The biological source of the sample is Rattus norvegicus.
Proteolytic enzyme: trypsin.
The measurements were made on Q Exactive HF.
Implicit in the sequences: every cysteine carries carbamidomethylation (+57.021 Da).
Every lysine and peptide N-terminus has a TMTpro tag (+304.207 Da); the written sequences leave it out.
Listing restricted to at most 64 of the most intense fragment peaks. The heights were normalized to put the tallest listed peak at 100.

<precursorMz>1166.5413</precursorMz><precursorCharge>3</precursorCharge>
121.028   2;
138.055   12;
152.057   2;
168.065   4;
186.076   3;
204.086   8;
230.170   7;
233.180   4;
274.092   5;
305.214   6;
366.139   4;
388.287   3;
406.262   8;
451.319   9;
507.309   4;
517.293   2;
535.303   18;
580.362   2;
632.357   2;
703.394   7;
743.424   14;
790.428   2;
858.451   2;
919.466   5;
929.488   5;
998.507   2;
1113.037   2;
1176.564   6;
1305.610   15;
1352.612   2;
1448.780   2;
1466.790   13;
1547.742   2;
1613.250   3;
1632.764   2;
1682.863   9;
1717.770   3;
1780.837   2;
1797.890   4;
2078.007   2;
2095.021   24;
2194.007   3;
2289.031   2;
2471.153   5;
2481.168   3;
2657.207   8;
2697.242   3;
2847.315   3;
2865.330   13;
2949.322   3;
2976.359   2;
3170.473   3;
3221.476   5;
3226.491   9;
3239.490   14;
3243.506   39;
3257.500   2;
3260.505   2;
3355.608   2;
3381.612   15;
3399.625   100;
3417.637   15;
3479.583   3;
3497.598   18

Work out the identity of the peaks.
y1 451.319
y2 580.362
y3 743.424
y4 858.451
y5 929.488
y12 1780.837
b1 406.262
b2 535.303
b3 632.357
b4 703.394
b5 790.428
b6 919.466
b8 1176.564
b9 1305.610
b13 1717.770
b18 2289.031
y6-H3PO4 998.507
y10-H3PO4 1466.790
y10-NH3 1547.742
y12-H3PO4 1682.863
y13-H3PO4 1797.890
y16-H3PO4 2095.021
y19-H3PO4 2481.168
y21-H3PO4 2697.242
y23-H3PO4 2865.330
b2-H2O 517.293
b20-H3PO4 2471.153
b22-H3PO4 2657.207
b24-H3PO4 2949.322
a2 507.309
parent 3497.598
intact tag 305.214

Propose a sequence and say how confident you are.
1. TEPASEEQEPAEDTDQARLS[Phospho]ADYEK | very high, 99%

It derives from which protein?
A-kinase anchor protein 12 (Akap12, Q5QD51), residues 331 to 355.